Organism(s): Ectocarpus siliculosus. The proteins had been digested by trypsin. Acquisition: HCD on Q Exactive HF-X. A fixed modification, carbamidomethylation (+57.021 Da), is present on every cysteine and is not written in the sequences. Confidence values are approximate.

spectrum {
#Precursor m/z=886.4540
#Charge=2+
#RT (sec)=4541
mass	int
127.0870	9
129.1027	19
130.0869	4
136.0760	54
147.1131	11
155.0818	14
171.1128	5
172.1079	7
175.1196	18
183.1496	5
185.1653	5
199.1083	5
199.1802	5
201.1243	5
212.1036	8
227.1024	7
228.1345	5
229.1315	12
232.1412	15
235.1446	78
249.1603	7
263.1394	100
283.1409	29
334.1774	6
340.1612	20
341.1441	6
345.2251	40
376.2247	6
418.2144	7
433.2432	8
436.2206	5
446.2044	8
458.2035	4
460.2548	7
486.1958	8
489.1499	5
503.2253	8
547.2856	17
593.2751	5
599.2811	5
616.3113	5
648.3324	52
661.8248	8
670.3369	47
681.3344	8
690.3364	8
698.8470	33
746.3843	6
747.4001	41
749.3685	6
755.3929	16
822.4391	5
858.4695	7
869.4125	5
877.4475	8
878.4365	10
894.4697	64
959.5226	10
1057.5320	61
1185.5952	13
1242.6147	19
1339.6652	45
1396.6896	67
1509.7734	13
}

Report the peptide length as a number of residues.
Peptide length = 16 residues.

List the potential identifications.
{"VYIGPGQYFVTSDIGR": "99%"}

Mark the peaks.
* 127.0870 = int GP-CO
* 136.0760 = Y immonium
* 155.0818 = int GP
* 171.1128 = int IG
* 175.1196 = y1
* 201.1243 = int VT
* 212.1036 = int GPG
* 232.1412 = y2
* 235.1446 = a2
* 263.1394 = b2
* 283.1409 = int PGQ
* 334.1774 = int YIG
* 340.1612 = int GPGQ
* 345.2251 = y3
* 376.2247 = b3
* 433.2432 = b4
* 446.2044 = int PGQY
* 460.2548 = y4
* 547.2856 = y5
* 593.2751 = int PGQYF
* 648.3324 = y6
* 661.8248 = y12-NH3++
* 670.3369 = y12++
* 690.3364 = y13-NH3++
* 698.8470 = y13++
* 746.3843 = y14-H2O++
* 747.4001 = y7
* 755.3929 = y14++
* 877.4475 = precursor-H2O++
* 878.4365 = b8
* 894.4697 = y8
* 1057.5320 = y9
* 1185.5952 = y10
* 1242.6147 = y11
* 1339.6652 = y12
* 1396.6896 = y13
* 1509.7734 = y14

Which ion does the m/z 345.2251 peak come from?
Assignment for m/z 345.2251: y3, i.e. the last 3 residues (IGR), charge 1+.

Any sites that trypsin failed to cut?
Missed sites: 0.

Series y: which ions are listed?
y1, y2, y3, y4, y5, y6, y7, y8, y9, y10, y11, y12, y13 and y14.

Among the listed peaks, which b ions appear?
b2, b3, b4 and b8.